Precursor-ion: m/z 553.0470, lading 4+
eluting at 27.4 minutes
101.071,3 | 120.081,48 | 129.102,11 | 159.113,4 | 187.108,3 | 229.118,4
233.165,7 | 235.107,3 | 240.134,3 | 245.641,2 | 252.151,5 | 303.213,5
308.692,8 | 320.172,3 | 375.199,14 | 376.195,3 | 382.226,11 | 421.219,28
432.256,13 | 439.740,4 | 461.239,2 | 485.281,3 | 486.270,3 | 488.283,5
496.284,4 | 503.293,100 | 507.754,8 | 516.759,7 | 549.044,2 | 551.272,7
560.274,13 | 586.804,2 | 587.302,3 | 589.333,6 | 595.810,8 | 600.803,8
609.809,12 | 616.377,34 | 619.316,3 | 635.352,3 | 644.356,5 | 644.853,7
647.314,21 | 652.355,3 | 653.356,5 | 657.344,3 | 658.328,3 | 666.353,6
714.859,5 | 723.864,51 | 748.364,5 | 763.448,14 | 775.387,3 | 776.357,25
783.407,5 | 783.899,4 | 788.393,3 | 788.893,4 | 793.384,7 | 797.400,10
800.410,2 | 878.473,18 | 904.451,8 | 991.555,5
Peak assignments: imm(Q) = 101.071; imm(F) = 120.081; y1-H2O = 129.102; int(SV-CO) = 159.113; int(SV) = 187.108; int(LD) = 229.118; y4++ = 252.151; y2 = 303.213; y5++ = 308.692; b2 = 320.172; y6++ = 382.226; b3 = 421.219; y3 = 432.256; y7++ = 439.740; int(FIAE) = 461.239; y4-H2O = 485.281; y4-NH3 = 486.270; y8++ = 496.284; y4 = 503.293; b8-H2O++ = 507.754; b8++ = 516.759; b9-H2O++ = 551.272; b9++ = 560.274; y10++ = 589.333; b10-H2O++ = 600.803; b10++ = 609.809; y5 = 616.377; a5 = 619.316; y11-H2O++ = 644.356; y11-NH3++ = 644.853; b5 = 647.314; y11++ = 653.356; b11-H2O++ = 657.344; b11++ = 666.353; b12-H2O++ = 714.859; b12++ = 723.864; a6 = 748.364; y6 = 763.448; b6 = 776.357; b13-H2O++ = 788.393; b13-NH3++ = 788.893; b13++ = 797.400; y7 = 878.473; b7 = 904.451; y8 = 991.555
Top hit: RYTPEEKQSVLDFIAERK - confident
Modifications: none; Formula: C98H157N27O31; Monoisotopic mass: 2208.1539 Da; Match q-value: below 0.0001; Protein match: Transposase IS3/IS911 family protein (Amuc_0127, B2ULS7); Location: 12-29; Organism: Akkermansia muciniphila; Neutral mass: 2208.159 Da; Residues whose order the peaks leave open: R1-Y2, P4-E5, R17-K18

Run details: The sample is from Akkermansia muciniphila ATCC BAA-835. Recorded for this sample: strain: MucT (ATCC BAA-835); material: cells; medium: basal medium; treatment: vehicle control; time: 21 h. The proteins were cleaved with trypsin. The instrument in this experiment was Orbitrap Exploris 480; ions were fragmented by HCD.